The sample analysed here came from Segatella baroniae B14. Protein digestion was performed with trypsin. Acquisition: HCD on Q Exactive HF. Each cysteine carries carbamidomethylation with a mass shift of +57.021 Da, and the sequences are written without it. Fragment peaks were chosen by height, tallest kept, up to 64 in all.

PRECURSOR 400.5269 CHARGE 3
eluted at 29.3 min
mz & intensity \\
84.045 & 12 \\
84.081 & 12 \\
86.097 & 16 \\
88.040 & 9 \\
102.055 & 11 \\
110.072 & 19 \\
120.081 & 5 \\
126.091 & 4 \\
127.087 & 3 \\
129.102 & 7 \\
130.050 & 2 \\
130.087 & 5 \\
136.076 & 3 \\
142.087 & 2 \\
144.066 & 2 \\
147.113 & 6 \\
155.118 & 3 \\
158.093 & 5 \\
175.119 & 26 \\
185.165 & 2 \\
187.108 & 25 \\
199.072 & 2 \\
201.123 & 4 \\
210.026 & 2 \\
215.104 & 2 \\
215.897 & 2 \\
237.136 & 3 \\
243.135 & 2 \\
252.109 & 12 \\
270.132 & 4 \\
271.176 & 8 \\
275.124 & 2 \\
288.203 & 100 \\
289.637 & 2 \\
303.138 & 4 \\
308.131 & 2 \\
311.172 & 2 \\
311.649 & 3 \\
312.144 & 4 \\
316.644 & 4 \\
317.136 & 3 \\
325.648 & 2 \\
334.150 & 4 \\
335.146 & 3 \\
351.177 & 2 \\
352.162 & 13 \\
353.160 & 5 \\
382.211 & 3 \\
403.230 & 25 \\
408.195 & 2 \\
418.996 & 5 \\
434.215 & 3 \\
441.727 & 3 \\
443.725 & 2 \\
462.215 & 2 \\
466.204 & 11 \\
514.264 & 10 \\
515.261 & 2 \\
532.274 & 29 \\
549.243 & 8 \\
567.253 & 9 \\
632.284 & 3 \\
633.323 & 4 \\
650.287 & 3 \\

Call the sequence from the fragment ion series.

The precursor has m/z 400.5269 and charge 3+, which gives a neutral mass of 1198.559 Da.

y ladder (C-terminus first), start = water + proton (19.018):
y1 175.119: +156.101 = R
y2 288.203: +113.084 = L/I
y3 403.230: +115.027 = D
y4 532.274: +129.044 = E
y5 633.323: +101.049 = T
Last y ion to whole peptide (MH+): 566.24 = a gap of unknown composition

Reading from the N-terminal end, the b series starts at a proton (1.007):
b2 215.104: +214.097 = perhaps D + V (order unknown)
b3 352.162: +137.058 = H
b4 466.204: +114.042 = N
b5 567.253: +101.049 = T

Reading, N- to C-terminus: <gap 214.097>HNTTEDLR (unresolved stretches are given as masses). Any L could be I.

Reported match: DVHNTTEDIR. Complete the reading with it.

DV weighs 214.095, for the gap of 214.097.
Its calculated mass is 1198.558 Da, and the precursor gives 1198.559.

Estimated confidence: 0.99
Identified fragments:
- 175.119: y1
- 288.203: y2
- 403.230: y3
- 532.274: y4
- 633.323: y5
- 215.104: b2
- 352.162: b3
- 466.204: b4
- 567.253: b5
- 158.093: y1-NH3
- 271.176: y2-NH3
- 514.264: y4-H2O
- 334.150: b3-H2O
- 549.243: b5-H2O
- 275.124: b5-H2O++
- 650.287: b6-H2O
- 325.648: b6-H2O++
- 88.040: a1
- 187.108: a2
- 237.136: internal-VH
- 252.109: internal-HN
- 335.146: internal-HNT-H2O
- 351.177: internal-VHN
- 353.160: internal-HNT
- 84.045: imm(E-H2O)
- 86.097: imm(L/I)
- 102.055: imm(E)
- 110.072: imm(H)